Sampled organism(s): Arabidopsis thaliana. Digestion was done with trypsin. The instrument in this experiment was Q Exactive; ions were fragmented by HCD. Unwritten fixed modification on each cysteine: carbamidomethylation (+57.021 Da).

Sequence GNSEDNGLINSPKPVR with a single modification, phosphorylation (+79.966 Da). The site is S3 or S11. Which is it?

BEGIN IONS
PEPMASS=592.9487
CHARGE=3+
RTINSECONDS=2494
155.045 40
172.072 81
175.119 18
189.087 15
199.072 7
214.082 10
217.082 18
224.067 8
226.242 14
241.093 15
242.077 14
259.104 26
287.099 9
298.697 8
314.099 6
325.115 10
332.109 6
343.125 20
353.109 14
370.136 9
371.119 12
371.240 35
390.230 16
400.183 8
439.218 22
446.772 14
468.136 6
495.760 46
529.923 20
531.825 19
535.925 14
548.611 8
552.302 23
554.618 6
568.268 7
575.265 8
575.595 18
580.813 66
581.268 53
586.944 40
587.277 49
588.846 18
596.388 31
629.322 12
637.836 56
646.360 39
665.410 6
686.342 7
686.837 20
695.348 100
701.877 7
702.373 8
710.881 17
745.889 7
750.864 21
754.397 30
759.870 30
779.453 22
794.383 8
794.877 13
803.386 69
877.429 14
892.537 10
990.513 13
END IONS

The site is S11: GNSEDNGLINS[+79.9663]PKPVR. With the modification on S11 there is a fit to y10++ at 580.813, y11++ at 637.836 and y12++ at 695.348; with it on S3 there is not.

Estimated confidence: almost certain
Peak labels: 175.12 y1+ +R; 371.24 y3+ +PV; 596.39 y5+ +PK; 298.70 y5++; 877.43 y7+ +NS[+79.9663]; 439.22 y7++; 990.51 y8+ +I; 495.76 y8++; 552.30 y9++ +L; 580.81 y10++ +G; 637.84 y11++ +N; 695.35 y12++ +D; 759.87 y13++ +E; 803.39 y14++ +S; 535.93 y14+++; 172.07 b2+ +GN; 259.10 b3+ +S; 665.41 y6-H3PO4+; 779.45 y7-H3PO4+; 390.23 y7-H3PO4++; 892.54 y8-H3PO4+; 446.77 y8-H3PO4++; 531.83 y10-H3PO4++; 588.85 y11-H3PO4++; 629.32 y11-NH3++; 646.36 y12-H3PO4++; 686.34 y12-H2O++; 686.84 y12-NH3++; 710.88 y13-H3PO4++; 750.86 y13-H2O++; 754.40 y14-H3PO4++; 794.38 y14-H2O++; 794.88 y14-NH3++; 155.05 b2-NH3+; 241.09 b3-H2O+; 242.08 b3-NH3+; 370.14 b4-H2O+; 371.12 b4-NH3+; 586.94 precursor-H2O+++; 587.28 precursor-NH3+++; 189.09 int SE-CO; 199.07 int SE-H2O; 217.08 int SE; 287.10 int DNG; 314.10 int SED-H2O; 332.11 int SED; 400.18 int DNGL